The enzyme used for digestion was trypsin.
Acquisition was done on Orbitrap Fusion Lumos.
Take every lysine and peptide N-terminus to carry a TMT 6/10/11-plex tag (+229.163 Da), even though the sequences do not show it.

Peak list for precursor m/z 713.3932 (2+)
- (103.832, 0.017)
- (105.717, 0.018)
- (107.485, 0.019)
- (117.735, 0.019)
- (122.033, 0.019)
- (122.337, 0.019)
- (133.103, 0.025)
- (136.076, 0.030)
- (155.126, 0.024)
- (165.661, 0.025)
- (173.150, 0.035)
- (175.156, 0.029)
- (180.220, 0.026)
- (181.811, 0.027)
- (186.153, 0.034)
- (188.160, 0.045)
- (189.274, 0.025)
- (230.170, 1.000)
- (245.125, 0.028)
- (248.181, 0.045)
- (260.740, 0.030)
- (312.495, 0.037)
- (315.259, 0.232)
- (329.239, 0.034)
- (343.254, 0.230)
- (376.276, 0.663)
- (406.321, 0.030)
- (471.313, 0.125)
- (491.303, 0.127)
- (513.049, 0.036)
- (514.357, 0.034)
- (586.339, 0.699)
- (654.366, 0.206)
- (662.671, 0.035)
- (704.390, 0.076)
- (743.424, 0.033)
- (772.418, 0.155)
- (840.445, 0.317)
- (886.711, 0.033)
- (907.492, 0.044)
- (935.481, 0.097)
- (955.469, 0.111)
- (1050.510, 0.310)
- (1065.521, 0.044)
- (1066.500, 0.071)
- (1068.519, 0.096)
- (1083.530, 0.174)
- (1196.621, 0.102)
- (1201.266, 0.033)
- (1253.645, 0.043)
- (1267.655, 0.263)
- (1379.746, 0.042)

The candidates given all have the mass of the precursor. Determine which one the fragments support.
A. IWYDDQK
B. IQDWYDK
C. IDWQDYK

B

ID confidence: 99%
Ions assigned: y1 = 376.276, y2 = 491.303, y3 = 654.366, y4 = 840.445, y5 = 955.469, y6 = 1083.530, b1 = 343.254, b2 = 471.313, b3 = 586.339, b4 = 772.418, b5 = 935.481, b6 = 1050.510, y6-18 = 1065.521, y6-17 = 1066.500, a1 = 315.259, a5 = 907.492, prec-18^2 = 704.390, imm(Y) = 136.076, whole tag = 230.170